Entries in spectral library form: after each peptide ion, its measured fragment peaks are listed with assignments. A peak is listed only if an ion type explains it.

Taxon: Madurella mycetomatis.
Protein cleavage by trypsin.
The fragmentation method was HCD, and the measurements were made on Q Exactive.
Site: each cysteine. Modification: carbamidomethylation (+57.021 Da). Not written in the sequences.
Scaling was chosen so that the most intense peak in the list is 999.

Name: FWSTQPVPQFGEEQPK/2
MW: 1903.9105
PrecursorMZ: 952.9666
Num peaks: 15
159.091 155 immonium W
226.118 270 int QP
244.166 212 y2
306.160 452 a2
334.155 521 b2
355.197 111 y3-NH3
373.184 110 int PQF
421.185 132 b3
501.268 143 y4
504.222 127 b4-H2O
559.252 182 int PQFGE
687.330 265 y6
834.398 206 y7
1059.513 999 y9
1255.633 465 y11
Confidence in the match: 99%

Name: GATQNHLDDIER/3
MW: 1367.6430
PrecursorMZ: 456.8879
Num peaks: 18
158.093 113 y1-NH3
173.092 92 int AT
175.119 646 y1
230.113 195 b3
252.110 177 int NH
287.135 137 y2-NH3
304.161 200 y2
344.144 120 int LDD
417.246 727 y3
449.224 217 y7++
481.206 104 int HLDD
532.273 548 y4
561.272 92 y9-H2O++
561.766 165 y9-NH3++
647.299 999 y5
760.383 798 y6
897.449 193 y7
1011.486 143 y8
Confidence in the match: 99%

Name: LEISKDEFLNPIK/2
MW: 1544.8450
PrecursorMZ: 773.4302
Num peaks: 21
147.113 232 y1
183.149 416 int PI-CO
211.145 119 int PI
215.139 808 a2
216.134 288 int SK
243.133 999 b2
245.077 84 int DE
260.197 128 y2
325.188 167 int LNP
357.251 547 y3
392.145 223 int DEF
454.268 102 y4-NH3
471.295 258 y4
584.377 112 y5
731.445 129 y6
815.413 111 b7
860.484 139 y7
975.519 243 y8
1075.570 124 b9
1189.612 129 b10
1190.639 362 y10
Confidence in the match: 99%